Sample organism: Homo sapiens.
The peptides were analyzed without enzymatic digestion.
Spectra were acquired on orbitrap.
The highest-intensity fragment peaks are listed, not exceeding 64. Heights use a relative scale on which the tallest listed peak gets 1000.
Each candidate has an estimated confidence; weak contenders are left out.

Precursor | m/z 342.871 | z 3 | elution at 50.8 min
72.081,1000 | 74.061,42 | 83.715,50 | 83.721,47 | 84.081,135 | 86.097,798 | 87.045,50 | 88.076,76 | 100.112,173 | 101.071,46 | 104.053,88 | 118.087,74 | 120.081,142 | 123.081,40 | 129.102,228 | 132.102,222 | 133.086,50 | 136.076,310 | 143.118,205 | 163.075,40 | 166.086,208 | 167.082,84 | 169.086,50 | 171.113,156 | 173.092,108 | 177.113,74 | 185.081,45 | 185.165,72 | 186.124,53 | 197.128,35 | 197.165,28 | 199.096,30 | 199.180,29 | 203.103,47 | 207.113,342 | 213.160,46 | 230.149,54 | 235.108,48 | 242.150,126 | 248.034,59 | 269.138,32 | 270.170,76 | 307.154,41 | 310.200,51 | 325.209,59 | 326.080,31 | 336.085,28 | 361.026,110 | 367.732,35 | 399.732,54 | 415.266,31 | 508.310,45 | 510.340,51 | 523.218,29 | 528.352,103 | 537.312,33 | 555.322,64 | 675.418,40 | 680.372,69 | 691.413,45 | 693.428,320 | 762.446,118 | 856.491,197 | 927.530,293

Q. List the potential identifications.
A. VAYGKTKIF
Reliability: 99%
Could also be: n/a

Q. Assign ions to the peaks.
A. Imm-V 72.081; Imm-T 74.061; Imm-K-NH3 84.081; Imm-L/I 86.097; Imm-F 120.081; Imm-Y 136.076; a2 143.118; y1 166.086; b2 171.113; int(GK) 186.124; int(AY-CO) 207.113; int(KT) 230.149; int(AY) 235.108; int(GKTK) 415.266; y4 508.310; y6-H2O 675.418; y6 693.428; y7 856.491; y8 927.530

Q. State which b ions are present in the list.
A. b2.

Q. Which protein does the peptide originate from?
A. Unconventional myosin-Id (MYO1D, O94832), residues 672 to 680.